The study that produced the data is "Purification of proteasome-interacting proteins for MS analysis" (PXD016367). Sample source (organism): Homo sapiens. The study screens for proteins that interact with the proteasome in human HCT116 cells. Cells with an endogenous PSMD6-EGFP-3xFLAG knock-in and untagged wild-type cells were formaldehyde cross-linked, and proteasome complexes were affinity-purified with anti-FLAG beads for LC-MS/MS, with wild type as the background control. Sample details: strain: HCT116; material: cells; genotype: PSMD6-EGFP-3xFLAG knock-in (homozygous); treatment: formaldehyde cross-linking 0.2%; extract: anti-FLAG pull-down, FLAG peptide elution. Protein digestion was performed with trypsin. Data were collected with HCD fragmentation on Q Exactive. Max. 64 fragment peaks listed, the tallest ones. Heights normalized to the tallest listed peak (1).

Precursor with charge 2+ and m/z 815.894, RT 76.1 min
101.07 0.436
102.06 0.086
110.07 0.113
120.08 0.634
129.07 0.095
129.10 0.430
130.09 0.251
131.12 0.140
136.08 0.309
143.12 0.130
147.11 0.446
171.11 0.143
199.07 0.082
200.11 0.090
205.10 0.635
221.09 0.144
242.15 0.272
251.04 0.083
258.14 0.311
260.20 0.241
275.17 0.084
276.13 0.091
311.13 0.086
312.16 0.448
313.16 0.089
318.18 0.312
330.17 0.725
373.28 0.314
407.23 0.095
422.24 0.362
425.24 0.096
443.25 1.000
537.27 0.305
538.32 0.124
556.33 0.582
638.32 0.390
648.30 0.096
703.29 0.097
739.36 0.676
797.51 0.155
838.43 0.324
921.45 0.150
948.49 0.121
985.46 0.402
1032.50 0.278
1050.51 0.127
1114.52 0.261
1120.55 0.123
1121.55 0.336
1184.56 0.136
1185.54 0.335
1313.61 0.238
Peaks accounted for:
imm(Q)	101.07
imm(F)	120.08
y1-H2O	129.10
y1-NH3	130.09
GI-CO internal	143.12
y1	147.11
GI internal	171.11
QA internal	200.11
b2	205.10
IQ internal	242.15
y2-NH3	258.14
y2	275.17
FQ internal	276.13
b3	318.18
y3	422.24
y4	537.27
y5	638.32
y11-H2O²⁺	648.30
y6	739.36
y7	838.43
y8	985.46
y9-CH4SO	1050.51
y9	1114.52
y10-CH4SO	1121.55
y10	1185.54
y11	1313.61
Peptide candidates:
#1 FGIQAQ[Deamidated]M[Oxidation]VTTDFQK (0.70)
#2 FGIQ[Deamidated]AQM[Oxidation]VTTDFQK (0.25)
Protein match: Proteasome subunit beta type-3 (PSMB3, P49720) | Position in protein: 28-41